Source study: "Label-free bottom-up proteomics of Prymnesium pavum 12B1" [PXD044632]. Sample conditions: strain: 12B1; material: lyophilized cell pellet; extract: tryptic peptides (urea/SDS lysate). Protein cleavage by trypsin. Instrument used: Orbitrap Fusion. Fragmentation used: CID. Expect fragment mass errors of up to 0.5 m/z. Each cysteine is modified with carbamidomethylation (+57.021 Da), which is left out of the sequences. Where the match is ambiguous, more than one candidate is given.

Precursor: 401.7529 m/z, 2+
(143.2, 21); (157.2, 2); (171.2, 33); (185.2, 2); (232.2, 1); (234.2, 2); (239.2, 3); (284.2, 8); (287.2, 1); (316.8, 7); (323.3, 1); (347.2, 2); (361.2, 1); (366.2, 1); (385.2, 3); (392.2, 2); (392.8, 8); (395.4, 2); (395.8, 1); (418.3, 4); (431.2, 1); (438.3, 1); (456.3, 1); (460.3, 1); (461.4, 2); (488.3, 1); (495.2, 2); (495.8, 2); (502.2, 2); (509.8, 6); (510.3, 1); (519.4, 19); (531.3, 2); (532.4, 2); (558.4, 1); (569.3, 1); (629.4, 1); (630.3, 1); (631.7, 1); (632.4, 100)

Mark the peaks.
a(2)	143.2
b(2)	171.2
b(3)	284.2
y(6)++	316.8
b(4)	385.2
p-H2O++	392.8
y(4)	418.3
y(5)	519.4
y(6)	632.4

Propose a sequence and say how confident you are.
AVITAISK
Conf.: highly likely
Not ruled out: AVITALSK, less likely

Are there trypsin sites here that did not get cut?
Zero.